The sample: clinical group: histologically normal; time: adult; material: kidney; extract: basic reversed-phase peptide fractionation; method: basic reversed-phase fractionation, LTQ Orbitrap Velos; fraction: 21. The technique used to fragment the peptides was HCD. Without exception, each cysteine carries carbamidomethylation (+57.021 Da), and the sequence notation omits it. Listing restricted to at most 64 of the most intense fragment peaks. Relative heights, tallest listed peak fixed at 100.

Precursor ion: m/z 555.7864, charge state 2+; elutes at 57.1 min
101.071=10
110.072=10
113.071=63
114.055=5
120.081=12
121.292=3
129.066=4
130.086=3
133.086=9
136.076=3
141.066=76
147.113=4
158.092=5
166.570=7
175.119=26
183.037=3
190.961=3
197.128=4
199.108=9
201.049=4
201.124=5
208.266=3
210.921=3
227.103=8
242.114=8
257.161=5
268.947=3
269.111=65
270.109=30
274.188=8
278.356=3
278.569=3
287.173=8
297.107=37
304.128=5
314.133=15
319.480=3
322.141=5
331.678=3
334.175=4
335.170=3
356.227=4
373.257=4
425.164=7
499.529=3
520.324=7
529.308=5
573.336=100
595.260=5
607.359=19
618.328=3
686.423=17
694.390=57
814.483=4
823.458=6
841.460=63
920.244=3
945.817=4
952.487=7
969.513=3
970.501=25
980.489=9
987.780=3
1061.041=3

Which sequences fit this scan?
(carb)-PEFSSFVVR (99%)

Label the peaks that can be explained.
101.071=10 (?)
110.072=10 (?)
113.071=63 (a1)
114.055=5 (?)
120.081=12 (imm. F)
121.292=3 (?)
129.066=4 (?)
130.086=3 (?)
133.086=9 (?)
136.076=3 (?)
141.066=76 (b1)
147.113=4 (?)
158.092=5 (y1-NH3)
166.570=7 (?)
175.119=26 (y1)
183.037=3 (?)
190.961=3 (?)
197.128=4 (?)
199.108=9 (?)
201.049=4 (?)
201.124=5 (?)
208.266=3 (?)
210.921=3 (?)
227.103=8 (?)
242.114=8 (a2)
257.161=5 (y2-NH3)
268.947=3 (?)
269.111=65 (?)
270.109=30 (b2)
274.188=8 (y2)
278.356=3 (?)
278.569=3 (?)
287.173=8 (?)
297.107=37 (?)
304.128=5 (int FSS-H2O)
314.133=15 (?)
319.480=3 (?)
322.141=5 (int FSS)
331.678=3 (?)
334.175=4 (int SFV)
335.170=3 (?)
356.227=4 (y3-NH3)
373.257=4 (y3)
425.164=7 (?)
499.529=3 (?)
520.324=7 (y4)
529.308=5 (?)
573.336=100 (?)
595.260=5 (?)
607.359=19 (y5)
618.328=3 (?)
686.423=17 (?)
694.390=57 (y6)
814.483=4 (?)
823.458=6 (?)
841.460=63 (y7)
920.244=3 (?)
945.817=4 (?)
952.487=7 (y8-H2O)
969.513=3 (?)
970.501=25 (y8)
980.489=9 (?)
987.780=3 (?)
1061.041=3 (?)

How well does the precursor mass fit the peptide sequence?
The calculated value is m/z 555.7826, and the resulting error is +6.9 ppm.